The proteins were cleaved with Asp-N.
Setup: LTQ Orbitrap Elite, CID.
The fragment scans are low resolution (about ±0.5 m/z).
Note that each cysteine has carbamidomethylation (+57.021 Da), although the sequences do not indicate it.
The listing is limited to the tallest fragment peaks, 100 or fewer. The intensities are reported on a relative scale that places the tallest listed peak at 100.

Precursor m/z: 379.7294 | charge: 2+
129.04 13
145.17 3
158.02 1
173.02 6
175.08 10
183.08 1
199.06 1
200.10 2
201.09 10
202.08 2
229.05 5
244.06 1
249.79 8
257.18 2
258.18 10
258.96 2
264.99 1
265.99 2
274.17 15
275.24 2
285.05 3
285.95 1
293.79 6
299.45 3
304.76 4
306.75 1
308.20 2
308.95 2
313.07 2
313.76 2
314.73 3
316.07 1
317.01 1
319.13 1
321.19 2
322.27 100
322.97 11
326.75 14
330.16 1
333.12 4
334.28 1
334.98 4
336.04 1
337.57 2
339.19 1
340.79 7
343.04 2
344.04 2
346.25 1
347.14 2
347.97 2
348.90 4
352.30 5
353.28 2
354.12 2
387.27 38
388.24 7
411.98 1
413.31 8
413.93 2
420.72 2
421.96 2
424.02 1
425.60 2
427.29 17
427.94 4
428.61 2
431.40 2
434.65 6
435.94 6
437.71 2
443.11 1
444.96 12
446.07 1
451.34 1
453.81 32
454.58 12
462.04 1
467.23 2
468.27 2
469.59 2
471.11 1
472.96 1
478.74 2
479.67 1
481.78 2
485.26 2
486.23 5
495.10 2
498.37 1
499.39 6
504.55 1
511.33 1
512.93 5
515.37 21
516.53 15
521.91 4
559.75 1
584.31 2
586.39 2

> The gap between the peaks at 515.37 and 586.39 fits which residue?
The distance between the peaks is 71.02, which fits the residue mass of alanine (A), 71.04.

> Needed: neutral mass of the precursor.
Subtract 1.00728 from the m/z and multiply the result by 2: 757.444 Da.

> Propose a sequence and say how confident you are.
DGAKLVR (firm, 99%)

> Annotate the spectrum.
mz,ion
173.02,b2
175.08,y1
258.18,y4++
274.17,y2
322.27,y6++
387.27,y3
388.24,y3 M+1
467.23,b5-H2O
515.37,y4
586.39,y5

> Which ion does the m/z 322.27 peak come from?
For m/z 322.27, the assignment is y6++: the last 6 residues (GAKLVR), charge 2+.

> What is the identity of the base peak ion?
m/z 322.27 is labelled y6++, which refers to the last 6 residues (GAKLVR), charge 2+.

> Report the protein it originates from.
26S proteasome regulatory subunit 6A (tbp1, O14126), residues 262 to 268.